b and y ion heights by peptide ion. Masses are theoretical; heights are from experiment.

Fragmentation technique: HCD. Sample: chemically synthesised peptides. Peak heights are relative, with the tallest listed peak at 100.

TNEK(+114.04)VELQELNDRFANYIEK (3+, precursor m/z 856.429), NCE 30
147.11 | 20 <y1>
216.10 | 30 <b2>
276.16 | 19 <y2>
345.14 | 12 <b3>
389.24 | 10 <y3>
520.78 | 9 <y8^2>
587.28 | 11 <b4>
686.35 | 10 <b5>
691.86 | 13 <y11^2>
756.38 | 19 <y12^2>
820.41 | 26 <y13^2>
876.95 | 37 <y14^2>
941.47 | 100 <y15^2>
991.00 | 98 <y16^2>
1008.49 | 5 <b16^2>
1040.55 | 10 <y8>
1090.02 | 5 <b17^2>
1112.07 | 28 <y17^2>
1176.60 | 12 <y18^2>

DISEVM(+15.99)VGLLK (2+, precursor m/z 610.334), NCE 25
147.11 | 9 <y1>
229.12 | 54 <b2>
260.20 | 9 <y2>
316.15 | 16 <b3>
373.28 | 4 <y3>
388.24 | 6 <y7^2>
430.30 | 13 <y4>
445.19 | 9 <b4>
496.28 | 50 <y9^2>
529.37 | 9 <y5>
544.26 | 4 <b5>
552.82 | 3 <y10^2>
676.41 | 25 <y6>
691.30 | 3 <b6>
775.47 | 32 <y7>
790.37 | 3 <b7>
904.52 | 16 <y8>
960.47 | 3 <b9>
991.55 | 100 <y9>
1073.55 | 1 <b10>

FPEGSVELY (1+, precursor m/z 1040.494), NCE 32
182.08 | 23 <y1>
245.13 | 58 <b2>
295.17 | 20 <y2>
374.17 | 51 <b3>
431.19 | 42 <b4>
518.22 | 63 <b5>
617.29 | 42 <b6>
667.33 | 12 <y6>
746.34 | 100 <b7>
859.42 | 31 <b8>
893.43 | 37 <y8>